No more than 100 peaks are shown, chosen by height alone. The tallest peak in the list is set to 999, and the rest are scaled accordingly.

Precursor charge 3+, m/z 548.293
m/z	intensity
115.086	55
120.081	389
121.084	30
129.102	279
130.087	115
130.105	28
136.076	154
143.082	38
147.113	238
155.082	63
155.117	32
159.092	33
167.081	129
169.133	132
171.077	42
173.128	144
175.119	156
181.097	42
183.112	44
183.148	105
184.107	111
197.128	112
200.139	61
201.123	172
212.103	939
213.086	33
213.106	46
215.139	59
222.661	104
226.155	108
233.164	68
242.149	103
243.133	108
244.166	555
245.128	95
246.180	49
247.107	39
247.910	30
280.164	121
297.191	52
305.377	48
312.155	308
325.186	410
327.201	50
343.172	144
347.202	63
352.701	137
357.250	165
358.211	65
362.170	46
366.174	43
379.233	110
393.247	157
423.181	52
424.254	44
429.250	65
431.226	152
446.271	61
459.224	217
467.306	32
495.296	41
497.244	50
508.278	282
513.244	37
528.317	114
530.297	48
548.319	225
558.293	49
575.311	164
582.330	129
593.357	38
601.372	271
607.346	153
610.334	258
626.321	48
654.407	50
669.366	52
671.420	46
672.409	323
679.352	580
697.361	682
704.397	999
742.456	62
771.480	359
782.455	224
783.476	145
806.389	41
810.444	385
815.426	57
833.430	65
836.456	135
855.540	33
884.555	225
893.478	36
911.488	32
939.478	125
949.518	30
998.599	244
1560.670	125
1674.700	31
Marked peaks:
- 147.113: y(1)
- 246.180: y(2)
- 393.247: y(3)
- 197.128: y(3) 2+
- 508.278: y(4)
- 607.346: y(5)
- 704.397: y(6)
- 352.701: y(6) 2+
- 833.430: y(7)
- 343.172: b(3)
- 497.244: b(5)
- 610.334: b(6)
- 697.361: b(7)
- 810.444: b(8)
- 939.478: b(9)
- 129.102: y(1)-H2O
- 130.087: y(1)-NH3
- 815.426: y(7)-H2O
- 212.103: b(4)-NH3 2+
- 679.352: b(7)-H2O
- 669.366: a(7)
- 782.455: a(8)
- 911.488: a(9)
- 155.082: internal-PG
- 173.128: internal-LS-CO
- 183.112: internal-LS-H2O
- 201.123: internal-LS
- 215.139: internal-LE-CO
- 243.133: internal-LE
- 312.155: internal-PVD
- 362.170: internal-VDF
- 459.224: internal-PVDF
- 558.293: internal-PVDFV
- 120.081: Imm-F
- 121.084: Imm-F isotope
- 130.105: y(1)-H2O isotope
ID: DARPGLSLEPVDFVK
Probability: 90%
Modifications: none
Chemical formula: C74H119N19O23
Calculated monoisotopic mass: 1641.8726 Da
Matched intensity: 53%
Observed mass: 1641.857 Da
Specificity: one end was not made by the enzyme

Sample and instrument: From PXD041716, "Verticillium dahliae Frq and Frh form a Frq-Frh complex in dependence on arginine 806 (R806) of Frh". The sample is from Verticillium dahliae JR2. Conditions of this sample: strain: JR2; material: mycelium; medium: simulated xylem medium; time: 2 days; extract: GFP pull-down eluate. Digestion protease: trypsin. Instrument of acquisition: Q Exactive HF. Charge deconvolution was applied to those fragments whose charge was readable.